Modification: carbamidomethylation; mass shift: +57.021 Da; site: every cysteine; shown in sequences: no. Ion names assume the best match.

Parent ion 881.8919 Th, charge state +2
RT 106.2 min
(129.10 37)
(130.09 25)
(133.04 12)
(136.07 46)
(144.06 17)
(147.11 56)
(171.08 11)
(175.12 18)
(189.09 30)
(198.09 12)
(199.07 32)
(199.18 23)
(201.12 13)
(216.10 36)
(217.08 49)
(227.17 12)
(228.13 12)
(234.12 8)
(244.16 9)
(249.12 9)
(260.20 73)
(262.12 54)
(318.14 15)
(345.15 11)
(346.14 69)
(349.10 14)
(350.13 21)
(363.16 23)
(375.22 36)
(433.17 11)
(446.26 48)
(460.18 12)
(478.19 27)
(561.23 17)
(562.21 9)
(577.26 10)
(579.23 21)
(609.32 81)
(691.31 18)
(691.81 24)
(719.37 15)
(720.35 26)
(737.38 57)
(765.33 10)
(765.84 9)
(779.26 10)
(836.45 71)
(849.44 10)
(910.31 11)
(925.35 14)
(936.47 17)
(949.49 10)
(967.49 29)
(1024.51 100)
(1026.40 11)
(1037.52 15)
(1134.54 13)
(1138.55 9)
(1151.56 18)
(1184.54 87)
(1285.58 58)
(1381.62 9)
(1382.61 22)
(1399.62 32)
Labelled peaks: 147.11 y(1) | 260.20 y(2) | 375.22 y(3) | 446.26 y(4) | 609.32 y(5) | 737.38 y(6) | 836.45 y(7) | 967.49 y(8) | 1024.51 y(9) | 1184.54 y(10) | 1285.58 y(11) | 1399.62 y(12) | 217.08 b(2) | 478.19 b(4) | 579.23 b(5) | 1026.40 b(9) | 129.10 y(1)-18 | 130.09 y(1)-17 | 719.37 y(6)-18 | 720.35 y(6)-17 | 1381.62 y(12)-18 | 1382.61 y(12)-17 | 691.31 y(12)-18^2 | 691.81 y(12)-17^2 | 199.07 b(2)-18 | 346.14 b(3)-18 | 460.18 b(4)-18 | 561.23 b(5)-18 | 562.21 b(5)-17 | 779.26 b(7)-17 | 910.31 b(8)-17 | 189.09 a(2) | 198.09 NT-18 internal | 216.10 NT internal | 228.13 VQ internal | 234.12 FN-28 internal | 249.12 TF internal | 262.12 FN internal | 345.15 TFN-18 internal | 349.10 CGM internal | 350.13 YAD internal | 363.16 TFN internal | 133.04 immonium C(cam) | 136.07 immonium Y
Likeliest peptide: DTFNTCGMVQYADIK 0.99
Mods: only the fixed ones
Error: -0.5 ppm
Backbone bonds with an ion: 13 of 14
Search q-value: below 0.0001
Protein: Heterogeneous nuclear ribonucleoprotein M (HNRNPM, A0A671YYM3)
Species: Sparus aurata
Residues whose order the peaks leave open: D1-T2

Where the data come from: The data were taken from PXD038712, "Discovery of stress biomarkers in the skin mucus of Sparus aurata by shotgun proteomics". Source organism: Sparus aurata. Recorded for this sample: material: skin mucus; treatment: hypoxia. Proteins were subjected to digestion with trypsin. MS used: Q Exactive.